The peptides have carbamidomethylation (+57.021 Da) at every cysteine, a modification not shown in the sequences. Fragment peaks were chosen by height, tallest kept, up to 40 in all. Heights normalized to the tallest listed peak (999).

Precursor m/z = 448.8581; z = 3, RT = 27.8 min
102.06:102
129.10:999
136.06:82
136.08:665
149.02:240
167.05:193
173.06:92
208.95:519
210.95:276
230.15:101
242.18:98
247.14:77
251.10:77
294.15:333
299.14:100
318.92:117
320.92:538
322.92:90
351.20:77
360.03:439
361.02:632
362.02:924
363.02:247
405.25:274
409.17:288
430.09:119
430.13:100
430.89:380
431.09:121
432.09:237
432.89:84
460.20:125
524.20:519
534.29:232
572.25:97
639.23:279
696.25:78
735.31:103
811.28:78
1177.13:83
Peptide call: KIYEDGDDDM[+15.9949]K
Estimated confidence: 99%
Lower-ranked matches: n/a
Formula: C55H85N13O24S
Theoretical neutral mass: 1343.5551 Da
Bonds covered: 8 of 10
From protein: Calcyclin-binding protein (CACYBP, Q9HB71)
Protein positions: 197-207
Taxon: Homo sapiens
Order not shown by the fragments: K1-I2, M10-K11
Fragment assignments:
mz,ion
294.15,y_2
409.17,y_3
524.20,y_4
639.23,y_5
696.25,y_6
811.28,y_7
242.18,b_2
405.25,b_3
534.29,b_4
129.10,y_1-H2O
230.15,y_2-CH4SO
460.20,y_4-CH4SO
102.06,immonium E
136.08,immonium Y

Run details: Species sampled: Homo sapiens. Sample conditions: material: cells; strain: 143B.TK- and its rho0 derivative (mixed); method: SILAC labelling, Q Exactive; silac mix: rho0 cells versus parental 143B.TK- cells; fraction: pH 3. Cleaved with trypsin. For these spectra the fragmentation method was HCD.